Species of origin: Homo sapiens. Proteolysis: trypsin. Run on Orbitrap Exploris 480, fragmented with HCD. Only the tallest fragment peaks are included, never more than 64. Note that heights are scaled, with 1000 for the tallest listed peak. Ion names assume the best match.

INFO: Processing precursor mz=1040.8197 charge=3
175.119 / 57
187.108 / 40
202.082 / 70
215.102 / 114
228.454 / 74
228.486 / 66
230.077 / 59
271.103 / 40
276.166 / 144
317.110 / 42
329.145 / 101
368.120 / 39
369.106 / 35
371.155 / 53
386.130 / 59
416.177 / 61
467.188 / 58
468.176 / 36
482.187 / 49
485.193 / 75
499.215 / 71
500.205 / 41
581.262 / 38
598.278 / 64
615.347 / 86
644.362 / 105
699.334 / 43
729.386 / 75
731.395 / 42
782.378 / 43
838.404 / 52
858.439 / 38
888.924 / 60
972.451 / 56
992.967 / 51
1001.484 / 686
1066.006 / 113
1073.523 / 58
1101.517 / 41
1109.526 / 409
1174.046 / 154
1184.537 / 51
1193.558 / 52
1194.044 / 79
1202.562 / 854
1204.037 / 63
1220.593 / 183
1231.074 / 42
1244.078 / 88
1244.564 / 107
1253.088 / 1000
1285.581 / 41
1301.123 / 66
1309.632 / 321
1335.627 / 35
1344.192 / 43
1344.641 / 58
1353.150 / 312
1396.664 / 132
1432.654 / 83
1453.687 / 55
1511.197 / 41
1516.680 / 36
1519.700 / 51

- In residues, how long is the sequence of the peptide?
  Residues: 28.

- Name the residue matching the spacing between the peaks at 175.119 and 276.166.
  The interval measures 101.047 and matches threonine (T), residue mass 101.048.

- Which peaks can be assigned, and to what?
  y1 +R	175.119
y2 +T	276.166
y5 +PLE	615.347
y6 +N	729.386
y7 +E	858.439
y9 +TN	1073.523
y10 +F	1220.593
y11 +D	1335.627
y12 +P	1432.654
y13 +S	1519.700
y14^2 +R	838.404
y15^2 +T	888.924
y17^2 +PQ	1001.484
y18^2 +E	1066.006
y19^2 +S	1109.526
y20^2 +E	1174.046
y21^2 +G	1202.562
y22^2 +T	1253.088
y23^2 +L	1309.632
y24^2 +S	1353.150
y25^2 +S	1396.664
y26^2 +N	1453.687
y27^2 +D	1511.197
b2 +VD	215.102
b3 +N	329.145
b4 +S	416.177
y17-NH3^2	992.967
y21-H2O^2	1193.558
y21-NH3^2	1194.044
y22-H2O^2	1244.078
y23-NH3^2	1301.123
y24-NH3^2	1344.641
b5-H2O	485.193
b6-H2O	598.278
b7-H2O	699.334
b23-H2O^2	1244.564
a2	187.108
int(NS)	202.082
int(DN)	230.077
int(DNS)	317.110

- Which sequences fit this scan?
    VDNSSLTGESEPQTRSPDFTNENPLETR: 0.99

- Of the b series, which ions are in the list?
  b2, b3 and b4.

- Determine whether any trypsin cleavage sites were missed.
  Missed cleavage count: 1; located after R15.

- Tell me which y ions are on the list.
  y1, y2, y5, y6, y7, y9, y10, y11, y12, y13, y14, y15, y17, y18, y19, y20, y21, y22, y23, y24, y25, y26 and y27.